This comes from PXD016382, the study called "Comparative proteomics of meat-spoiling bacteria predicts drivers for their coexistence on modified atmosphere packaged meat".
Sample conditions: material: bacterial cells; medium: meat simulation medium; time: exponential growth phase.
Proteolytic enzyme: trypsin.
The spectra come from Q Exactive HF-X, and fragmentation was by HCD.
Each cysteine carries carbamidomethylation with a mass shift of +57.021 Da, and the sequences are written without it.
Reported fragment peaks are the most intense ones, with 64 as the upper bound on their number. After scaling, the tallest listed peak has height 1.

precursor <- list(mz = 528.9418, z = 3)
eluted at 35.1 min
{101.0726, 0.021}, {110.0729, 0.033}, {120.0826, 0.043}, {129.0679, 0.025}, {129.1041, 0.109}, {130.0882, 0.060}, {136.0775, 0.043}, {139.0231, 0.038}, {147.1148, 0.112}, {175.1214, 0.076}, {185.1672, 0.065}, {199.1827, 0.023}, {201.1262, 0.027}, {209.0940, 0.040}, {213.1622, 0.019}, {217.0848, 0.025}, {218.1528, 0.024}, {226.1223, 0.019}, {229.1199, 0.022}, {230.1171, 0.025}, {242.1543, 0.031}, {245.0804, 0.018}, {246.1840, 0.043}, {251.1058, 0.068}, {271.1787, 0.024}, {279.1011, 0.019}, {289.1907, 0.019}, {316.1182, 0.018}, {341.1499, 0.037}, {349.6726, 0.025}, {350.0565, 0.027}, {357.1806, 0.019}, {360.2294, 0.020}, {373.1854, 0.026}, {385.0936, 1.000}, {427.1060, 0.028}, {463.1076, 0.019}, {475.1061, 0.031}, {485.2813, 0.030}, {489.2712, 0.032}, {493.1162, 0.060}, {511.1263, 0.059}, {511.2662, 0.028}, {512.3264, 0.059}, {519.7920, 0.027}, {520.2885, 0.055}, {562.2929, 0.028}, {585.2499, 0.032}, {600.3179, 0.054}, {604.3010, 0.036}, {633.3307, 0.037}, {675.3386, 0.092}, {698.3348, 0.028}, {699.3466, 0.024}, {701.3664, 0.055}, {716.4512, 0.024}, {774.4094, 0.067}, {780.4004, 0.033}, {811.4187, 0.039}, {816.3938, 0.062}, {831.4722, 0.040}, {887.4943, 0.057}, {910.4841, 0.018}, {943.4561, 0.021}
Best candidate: M(ox)TAQHILVADEAAAK
ID confidence: 85%
Also possible: nothing close
Precursor error: +3.7 ppm
Explained intensity: 26%
Bonds covered: 10 of 14
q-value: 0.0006
Organism: Carnobacterium divergens
Observed mass: 1583.804 Da
Residues the ladder does not order: M1-H5
Peak labels: 147.1148: y1, 218.1528: y2, 289.1907: y3, 360.2294: y4, 489.2712: y5, 604.3010: y6, 675.3386: y7, 774.4094: y8, 887.4943: y9, 585.2499: b5, 698.3348: b6, 349.6726: b6++, 811.4187: b7, 910.4841: b8, 129.1041: y1-H2O, 130.0882: y1-NH3, 201.1262: y2-NH3, 271.1787: y3-H2O, 316.1182: internal ADE, 101.0726: imm(Q), 110.0729: imm(H)